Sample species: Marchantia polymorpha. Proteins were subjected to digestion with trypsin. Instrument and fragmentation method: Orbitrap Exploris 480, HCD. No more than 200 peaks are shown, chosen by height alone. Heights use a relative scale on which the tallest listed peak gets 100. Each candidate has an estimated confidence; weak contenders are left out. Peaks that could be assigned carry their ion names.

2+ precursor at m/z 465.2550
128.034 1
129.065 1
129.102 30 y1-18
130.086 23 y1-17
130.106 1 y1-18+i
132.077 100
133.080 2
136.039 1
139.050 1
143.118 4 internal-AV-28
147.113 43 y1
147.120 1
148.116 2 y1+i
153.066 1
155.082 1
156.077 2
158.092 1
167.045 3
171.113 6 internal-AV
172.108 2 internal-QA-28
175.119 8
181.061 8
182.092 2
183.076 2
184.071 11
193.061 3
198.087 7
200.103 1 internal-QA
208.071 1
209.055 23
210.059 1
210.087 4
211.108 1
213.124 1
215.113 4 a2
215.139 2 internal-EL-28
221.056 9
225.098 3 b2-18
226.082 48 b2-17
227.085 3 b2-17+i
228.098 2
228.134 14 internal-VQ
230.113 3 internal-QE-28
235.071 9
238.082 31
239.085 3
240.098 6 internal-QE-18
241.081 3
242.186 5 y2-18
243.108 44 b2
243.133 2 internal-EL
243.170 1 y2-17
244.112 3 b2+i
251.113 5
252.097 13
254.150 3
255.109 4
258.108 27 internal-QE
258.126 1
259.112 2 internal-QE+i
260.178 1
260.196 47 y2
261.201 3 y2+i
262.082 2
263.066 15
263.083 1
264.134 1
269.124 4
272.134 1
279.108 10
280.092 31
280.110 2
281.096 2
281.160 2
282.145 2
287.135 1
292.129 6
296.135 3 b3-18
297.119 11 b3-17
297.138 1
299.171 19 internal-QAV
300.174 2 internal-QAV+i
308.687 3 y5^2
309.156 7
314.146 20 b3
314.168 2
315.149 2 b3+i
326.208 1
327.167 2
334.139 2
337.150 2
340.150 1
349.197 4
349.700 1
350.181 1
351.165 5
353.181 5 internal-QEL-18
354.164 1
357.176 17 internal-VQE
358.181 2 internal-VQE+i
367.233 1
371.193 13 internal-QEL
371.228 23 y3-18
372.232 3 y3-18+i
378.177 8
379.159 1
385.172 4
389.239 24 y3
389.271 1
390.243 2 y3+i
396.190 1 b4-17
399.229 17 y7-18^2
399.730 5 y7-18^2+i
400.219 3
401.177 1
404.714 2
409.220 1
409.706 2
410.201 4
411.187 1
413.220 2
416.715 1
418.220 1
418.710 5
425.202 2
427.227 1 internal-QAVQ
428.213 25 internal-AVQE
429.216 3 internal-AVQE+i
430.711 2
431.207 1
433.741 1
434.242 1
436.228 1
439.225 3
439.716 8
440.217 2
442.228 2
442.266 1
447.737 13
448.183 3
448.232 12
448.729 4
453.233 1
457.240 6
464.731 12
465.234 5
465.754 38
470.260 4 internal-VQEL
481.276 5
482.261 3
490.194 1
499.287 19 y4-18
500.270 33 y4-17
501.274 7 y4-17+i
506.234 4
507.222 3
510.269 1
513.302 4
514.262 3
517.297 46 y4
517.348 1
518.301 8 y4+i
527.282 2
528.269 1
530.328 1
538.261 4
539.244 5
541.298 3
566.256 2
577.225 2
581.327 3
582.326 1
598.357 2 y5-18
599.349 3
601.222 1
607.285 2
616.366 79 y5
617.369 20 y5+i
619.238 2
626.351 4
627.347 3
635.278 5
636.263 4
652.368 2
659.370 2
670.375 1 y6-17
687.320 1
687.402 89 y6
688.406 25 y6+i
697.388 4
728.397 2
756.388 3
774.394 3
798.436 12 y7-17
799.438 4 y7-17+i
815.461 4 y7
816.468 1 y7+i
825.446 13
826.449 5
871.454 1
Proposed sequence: NQAVQELK, 0.99
Mods: none; Error: -2.5 ppm; Bonds covered: 7 of 7; Organism: Marchantia polymorpha; Residues whose order the peaks leave open: none
Probable co-eluting peptide: RDELIER, charge 2, m/z 465.75; its peaks: 175.119 (y1) | 272.134 (b2) | 401.177 (b3) | 514.262 (b4) | 530.328 (y4) | 627.347 (b5) | 659.370 (y5) | 756.388 (b6) | 774.394 (y6)